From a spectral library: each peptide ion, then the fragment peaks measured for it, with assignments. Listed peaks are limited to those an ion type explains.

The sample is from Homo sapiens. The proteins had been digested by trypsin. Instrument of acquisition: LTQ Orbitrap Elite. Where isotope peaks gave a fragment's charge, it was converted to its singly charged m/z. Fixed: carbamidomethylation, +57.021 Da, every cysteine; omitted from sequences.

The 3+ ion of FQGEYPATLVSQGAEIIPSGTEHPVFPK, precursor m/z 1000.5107
120.081 16 immonium F
136.076 3 immonium Y
244.165 4 y2
259.109 5 b2-NH3
276.135 17 b2
333.156 3 b3
350.134 3 int GEY
391.235 3 y3
462.199 7 b4
587.357 7 y5
597.271 4 a5
625.261 8 b5
894.399 3 b8
1007.489 5 b9
1106.553 11 b10
1177.589 3 y11-H2O
1195.610 100 y11
1308.698 18 y12
1550.819 3 y14
1578.754 5 b15
2375.262 32 y23
2538.319 11 y24
2724.399 14 y26
Posterior probability: 99%

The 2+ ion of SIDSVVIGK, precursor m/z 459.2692
129.103 5 y1-H2O
147.114 6 y1
173.128 100 a2
201.124 15 b2
204.135 7 y2
284.125 6 int DSV-H2O
302.136 9 int DSV
317.218 11 y3
401.204 16 int DSVV
416.286 5 y4
583.318 5 b6-H2O
602.388 7 y6
717.414 46 y7
Posterior probability: 99%

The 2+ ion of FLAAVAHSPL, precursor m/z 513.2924
110.071 6 immonium H
120.081 100 immonium F
185.092 3 int SP
209.104 4 int AH
225.099 6 int HS
229.155 12 y2
233.165 94 a2
261.160 45 b2
296.136 9 int AHS
316.188 4 y3
332.197 15 b3
395.202 8 int VAHS
435.237 6 y4-H2O
453.245 6 y4
506.273 6 y5-H2O
524.284 5 y5
623.353 6 y6
676.381 3 y7-H2O
694.387 16 y7
747.414 16 y8-H2O
765.425 41 y8
Posterior probability: 99%